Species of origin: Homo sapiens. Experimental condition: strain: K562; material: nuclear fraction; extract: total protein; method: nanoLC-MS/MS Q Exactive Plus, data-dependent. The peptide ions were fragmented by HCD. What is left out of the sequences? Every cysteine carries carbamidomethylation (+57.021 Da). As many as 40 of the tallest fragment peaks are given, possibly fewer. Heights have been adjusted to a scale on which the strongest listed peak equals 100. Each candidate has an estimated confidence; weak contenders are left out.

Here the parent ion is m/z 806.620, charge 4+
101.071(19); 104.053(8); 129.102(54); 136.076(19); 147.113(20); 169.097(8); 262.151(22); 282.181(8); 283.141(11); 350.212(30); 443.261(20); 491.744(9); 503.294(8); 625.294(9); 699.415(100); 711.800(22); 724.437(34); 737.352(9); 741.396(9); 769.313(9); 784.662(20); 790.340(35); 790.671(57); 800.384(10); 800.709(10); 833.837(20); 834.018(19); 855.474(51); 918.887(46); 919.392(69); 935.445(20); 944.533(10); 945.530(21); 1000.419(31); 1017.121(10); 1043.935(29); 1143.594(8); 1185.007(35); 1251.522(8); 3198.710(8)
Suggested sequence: VSKQPAIMPGQSYGLEDGSCSYKDFSESR
Reliability: 90%
Mods: only the fixed ones | Theoretical neutral mass: 3222.4598 Da | Intensity explained: 63% | Protein: Heterogeneous nuclear ribonucleoprotein L (HNRNPL, P14866) | Precursor neutral mass: 3222.451 Da | Residues whose order the peaks leave open: V1-Q4, P5-I7, P9-Q11, G14-L15, G18-D24, F25-E27
Assigned peaks: [(101.071, "Q immonium"), (104.053, "M immonium"), (136.076, "Y immonium"), (169.097, "b2-H2O"), (262.151, "y2"), (282.181, "internal PAI"), (283.141, "internal PGQ"), (443.261, "b4"), (625.294, "y5"), (711.800, "y12++"), (724.437, "b7"), (769.313, "y13++"), (790.340, "y21+++"), (790.671, "y21+++ isotope"), (833.837, "y14++"), (834.018, "y22+++"), (855.474, "b8"), (918.887, "y16++"), (919.392, "y16++ isotope"), (1000.419, "y17++"), (1017.121, "b28+++"), (1043.935, "y18++"), (1185.007, "y21++")]